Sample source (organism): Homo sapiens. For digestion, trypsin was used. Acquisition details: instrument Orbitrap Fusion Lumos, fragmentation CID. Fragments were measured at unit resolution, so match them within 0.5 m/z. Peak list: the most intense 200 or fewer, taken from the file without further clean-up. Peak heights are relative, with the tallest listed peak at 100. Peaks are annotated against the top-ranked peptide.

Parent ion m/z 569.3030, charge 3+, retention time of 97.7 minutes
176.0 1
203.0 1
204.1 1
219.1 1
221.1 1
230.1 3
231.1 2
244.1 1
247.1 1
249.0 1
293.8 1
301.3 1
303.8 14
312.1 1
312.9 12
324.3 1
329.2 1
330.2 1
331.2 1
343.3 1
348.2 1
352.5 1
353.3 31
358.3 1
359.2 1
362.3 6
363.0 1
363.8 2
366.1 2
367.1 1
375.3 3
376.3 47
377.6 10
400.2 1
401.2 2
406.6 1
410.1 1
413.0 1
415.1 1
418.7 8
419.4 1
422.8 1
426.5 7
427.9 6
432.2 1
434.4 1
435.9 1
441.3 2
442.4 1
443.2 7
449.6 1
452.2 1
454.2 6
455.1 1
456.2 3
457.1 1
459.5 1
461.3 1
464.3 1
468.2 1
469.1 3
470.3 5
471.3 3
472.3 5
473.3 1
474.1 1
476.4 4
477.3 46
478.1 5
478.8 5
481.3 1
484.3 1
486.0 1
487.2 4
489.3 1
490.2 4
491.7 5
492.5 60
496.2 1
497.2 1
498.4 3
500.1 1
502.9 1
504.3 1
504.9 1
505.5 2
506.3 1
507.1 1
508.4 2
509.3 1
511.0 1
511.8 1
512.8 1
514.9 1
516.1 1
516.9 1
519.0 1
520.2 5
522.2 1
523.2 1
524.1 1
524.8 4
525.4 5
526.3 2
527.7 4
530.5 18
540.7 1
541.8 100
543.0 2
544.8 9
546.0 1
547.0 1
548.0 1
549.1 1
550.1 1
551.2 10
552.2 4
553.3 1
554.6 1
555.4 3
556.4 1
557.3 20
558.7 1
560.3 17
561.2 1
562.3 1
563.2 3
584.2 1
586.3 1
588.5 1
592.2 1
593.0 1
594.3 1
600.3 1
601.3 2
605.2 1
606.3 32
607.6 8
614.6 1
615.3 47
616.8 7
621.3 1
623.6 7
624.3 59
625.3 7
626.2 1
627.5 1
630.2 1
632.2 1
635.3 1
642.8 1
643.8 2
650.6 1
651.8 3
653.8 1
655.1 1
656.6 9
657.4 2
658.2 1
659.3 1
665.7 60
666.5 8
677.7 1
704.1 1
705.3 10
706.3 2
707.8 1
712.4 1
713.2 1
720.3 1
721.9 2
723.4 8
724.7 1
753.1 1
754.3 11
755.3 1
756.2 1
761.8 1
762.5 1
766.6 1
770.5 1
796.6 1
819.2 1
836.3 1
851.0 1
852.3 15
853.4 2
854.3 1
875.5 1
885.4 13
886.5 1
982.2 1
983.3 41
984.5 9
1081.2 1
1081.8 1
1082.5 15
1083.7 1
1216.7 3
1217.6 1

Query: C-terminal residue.
K, lysine.

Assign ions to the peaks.
312.9 -> y3++; 362.3 -> y4++; 376.3 -> y1; 377.6 -> b5-H3PO4++ or b4++; 427.9 -> y5++; 443.2 -> b6-H3PO4++; 477.3 -> y2; 478.1 -> y2 isotope; 492.5 -> b6++ or b7-H3PO4++; 541.8 -> b7++; 606.3 -> b8-H2O++ or y3-H2O; 615.3 -> b8++; 624.3 -> y3; 665.7 -> b9++; 723.4 -> y4; 852.3 -> b5; 853.4 -> b5 isotope; 885.4 -> b6-H3PO4; 886.5 -> b6-H3PO4 isotope; 983.3 -> b6; 1082.5 -> b7; 1083.7 -> b7 isotope

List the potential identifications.
[TMT6plex]-LNES[Phospho]VMVFTK[TMT6plex]
Certainty: 0.99

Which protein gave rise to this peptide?
E3 ubiquitin-protein ligase RAD18 (RAD18, Q9NS91), residues 319 to 328.

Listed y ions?
y1, y2, y3, y4 and y5.

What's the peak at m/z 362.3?
m/z 362.3 is y4++: the last 4 residues (VFTK), charge 2+.